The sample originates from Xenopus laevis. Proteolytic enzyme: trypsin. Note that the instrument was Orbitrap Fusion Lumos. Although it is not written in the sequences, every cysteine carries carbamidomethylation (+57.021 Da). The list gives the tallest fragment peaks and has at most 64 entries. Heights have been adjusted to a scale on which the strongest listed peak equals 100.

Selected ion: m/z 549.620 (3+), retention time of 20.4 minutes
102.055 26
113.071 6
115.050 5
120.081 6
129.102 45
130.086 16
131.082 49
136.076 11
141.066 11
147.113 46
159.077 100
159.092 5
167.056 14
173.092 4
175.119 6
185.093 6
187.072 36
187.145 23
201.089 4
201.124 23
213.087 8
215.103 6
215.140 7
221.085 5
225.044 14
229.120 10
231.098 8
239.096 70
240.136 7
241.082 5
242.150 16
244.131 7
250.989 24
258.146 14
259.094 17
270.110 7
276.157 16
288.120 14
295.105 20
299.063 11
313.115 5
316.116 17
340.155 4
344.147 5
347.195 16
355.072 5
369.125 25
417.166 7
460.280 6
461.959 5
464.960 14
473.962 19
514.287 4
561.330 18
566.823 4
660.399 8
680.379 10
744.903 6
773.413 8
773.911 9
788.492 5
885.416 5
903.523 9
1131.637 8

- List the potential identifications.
  TGEEVDLDKVTLAEK
Est. probability: 99%

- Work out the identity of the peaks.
  y(1) (147.113); y(2) (276.157); y(3) (347.195); y(4) (460.280); y(5) (561.330); y(6) (660.399); y(7) (788.492); y(8) (903.523); y(10) (1131.637); y(12)^2+ (680.379); y(13)^2+ (744.903); y(14)^2+ (773.413); b(2) (159.077); b(3) (288.120); b(4) (417.166); y(1)-H2O (129.102); y(1)-NH3 (130.086); y(2)-H2O (258.146); b(2)-H2O (141.066); b(3)-H2O (270.110); a(2) (131.082); int(GEE) (316.116); int(EVD) (344.147); E immonium (102.055); y(14)^2+ isotope (773.911)